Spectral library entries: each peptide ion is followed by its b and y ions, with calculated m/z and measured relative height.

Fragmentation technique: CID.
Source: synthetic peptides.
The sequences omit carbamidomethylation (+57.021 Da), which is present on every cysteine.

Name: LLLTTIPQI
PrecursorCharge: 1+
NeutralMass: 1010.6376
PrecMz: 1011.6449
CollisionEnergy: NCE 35
mz: [340.259, 357.213, 441.307, 470.297, 542.355, 571.345, 655.439, 672.393, 752.492, 785.477, 880.550, 898.561]
intensity: [84, 423, 29, 47, 251, 18, 1000, 38, 18, 24, 65, 19]
ann: ["b3", "y3", "b4", "y4", "b5", "y5", "b6", "y6", "b7", "y7", "b8", "y8"]

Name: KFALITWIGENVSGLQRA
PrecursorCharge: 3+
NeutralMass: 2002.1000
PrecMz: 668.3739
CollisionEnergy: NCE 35
mz: [244.153, 246.156, 276.171, 287.192, 316.180, 347.208, 365.714, 374.215, 430.755, 460.292, 487.257, 487.297, 487.299, 515.767, 515.808, 544.320, 572.309, 573.376, 580.329, 631.352, 637.351, 674.424, 686.885, 715.873, 730.401, 730.421, 758.912, 772.415, 815.454, 844.464, 860.503, 864.476, 879.483, 957.533, 973.506, 973.587, 1030.528, 1030.608, 1143.612, 1159.651, 1273.694, 1372.762, 1516.816, 1629.900]
intensity: [11, 52, 9, 7, 19, 18, 20, 135, 55, 73, 154, 154, 154, 53, 53, 400, 82, 259, 206, 1000, 209, 73, 671, 147, 203, 203, 76, 88, 302, 119, 158, 79, 362, 132, 145, 145, 111, 111, 13, 14, 10, 10, 2, 1]
ann: ["y4^2+", "y2", "b2", "b5^2+", "y6^2+", "b3", "y7^2+", "y3", "b7^2+", "b4", "y9^2+", "b8^2+", "y4", "y10^2+", "b9^2+", "y5", "y11^2+", "b5", "b10^2+", "y6", "b11^2+", "b6", "b12^2+", "y13^2+", "b13^2+", "y7", "b14^2+", "y14^2+", "b15^2+", "y8", "b7", "y16^2+", "b16^2+", "b17^2+", "y9", "b8", "y10", "b9", "y11", "b10", "b11", "b12", "b14", "b15"]

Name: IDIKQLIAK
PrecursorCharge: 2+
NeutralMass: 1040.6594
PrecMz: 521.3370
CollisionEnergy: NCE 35
mz: [147.113, 218.150, 229.118, 331.234, 342.202, 350.739, 356.224, 407.281, 412.766, 444.318, 448.284, 464.795, 470.297, 572.377, 598.356, 700.472, 711.440, 813.556, 824.524, 895.561, 928.583]
intensity: [1, 37, 28, 19, 18, 26, 1, 1000, 3, 26, 2, 142, 8, 121, 9, 113, 26, 86, 64, 54, 17]
ann: ["y1", "y2", "b2", "y3", "b3", "y6^2+", "b6^2+", "y7^2+", "b7^2+", "y4", "b8^2+", "y8^2+", "b4", "y5", "b5", "y6", "b6", "y7", "b7", "b8", "y8"]

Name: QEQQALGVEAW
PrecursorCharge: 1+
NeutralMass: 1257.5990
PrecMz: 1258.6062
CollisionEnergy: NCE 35
mz: [386.167, 405.177, 514.226, 561.267, 585.263, 674.351, 698.347, 745.388, 755.368, 854.437, 873.446, 983.479, 1001.505, 1054.516]
intensity: [34, 6, 47, 37, 68, 156, 242, 85, 103, 742, 56, 529, 91, 1000]
ann: ["b3", "y3", "b4", "y5", "b5", "y6", "b6", "y7", "b7", "b8", "y8", "b9", "y9", "b10"]

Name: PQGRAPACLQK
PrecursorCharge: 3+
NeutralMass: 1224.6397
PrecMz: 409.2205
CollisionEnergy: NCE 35
mz: [138.089, 147.113, 220.124, 226.119, 255.643, 274.647, 275.171, 283.140, 304.169, 310.165, 339.688, 358.692, 388.255, 394.210, 439.241, 472.261, 510.278, 540.274, 548.286, 564.801, 607.331, 619.323, 678.368, 716.376, 787.413, 838.399, 943.514, 951.483, 1000.536]
intensity: [1, 78, 15, 123, 19, 14, 16, 9, 6, 1, 45, 23, 60, 15, 15, 9, 27, 316, 55, 1000, 3, 15, 26, 25, 7, 22, 1, 27, 3]
ann: ["y2^2+", "y1", "b4^2+", "b2", "b5^2+", "y4^2+", "y2", "b3", "b6^2+", "y5^2+", "b7^2+", "y6^2+", "y3", "y7^2+", "b4", "y8^2+", "b5", "b10^2+", "y4", "y10^2+", "b6", "y5", "b7", "y6", "y7", "b8", "y8", "b9", "y9"]

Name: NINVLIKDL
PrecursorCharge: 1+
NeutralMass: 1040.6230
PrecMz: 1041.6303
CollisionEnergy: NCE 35
mz: [342.177, 375.224, 441.246, 488.308, 554.330, 601.392, 667.414, 700.460, 795.509, 814.503, 910.536, 927.587]
intensity: [101, 66, 323, 163, 610, 156, 647, 67, 45, 143, 1000, 38]
ann: ["b3", "y3", "b4", "y4", "b5", "y5", "b6", "y6", "b7", "y7", "b8", "y8"]

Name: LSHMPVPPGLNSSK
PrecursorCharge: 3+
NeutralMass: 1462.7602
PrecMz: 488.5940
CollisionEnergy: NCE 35
mz: [147.113, 201.123, 218.114, 234.145, 235.115, 283.641, 303.166, 321.177, 333.176, 338.182, 351.693, 381.702, 400.219, 430.228, 435.220, 458.739, 469.223, 515.281, 548.304, 563.800, 566.276, 572.303, 605.325, 632.329, 659.335, 665.344, 675.845, 702.378, 762.397, 799.431, 916.471, 995.552, 1029.555]
intensity: [1, 2, 1, 1, 2, 5, 1, 1, 40, 3, 9, 173, 1000, 20, 10, 10, 245, 4, 3, 9, 14, 2, 21, 5, 2, 400, 2, 176, 4, 59, 1, 1, 1]
ann: ["y1", "b2", "y4^2+", "y2", "b4^2+", "b5^2+", "y6^2+", "y3", "b6^2+", "b3", "y7^2+", "b7^2+", "y8^2+", "b8^2+", "y4", "b9^2+", "b4", "b10^2+", "y5", "y11^2+", "b5", "b11^2+", "y6", "y12^2+", "b13^2+", "b6", "y13^2+", "y7", "b7", "y8", "b9", "y10", "b10"]

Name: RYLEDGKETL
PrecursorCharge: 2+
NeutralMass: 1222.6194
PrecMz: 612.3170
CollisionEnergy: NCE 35
mz: [233.150, 274.158, 320.172, 339.166, 362.192, 396.193, 431.725, 433.256, 490.287, 496.246, 534.266, 546.770, 547.309, 562.298, 662.336, 677.325, 734.347, 791.378, 862.442, 904.462, 991.484, 1067.526, 1092.532]
intensity: [114, 1, 28, 14, 25, 1, 27, 164, 36, 680, 22, 1000, 1000, 467, 133, 811, 281, 22, 545, 14, 227, 17, 1]
ann: ["y2", "y5^2+", "b2", "b5^2+", "y3", "y7^2+", "b7^2+", "b3", "y4", "b8^2+", "y9^2+", "b9^2+", "y5", "b4", "y6", "b5", "b6", "y7", "b7", "y8", "b8", "y9", "b9"]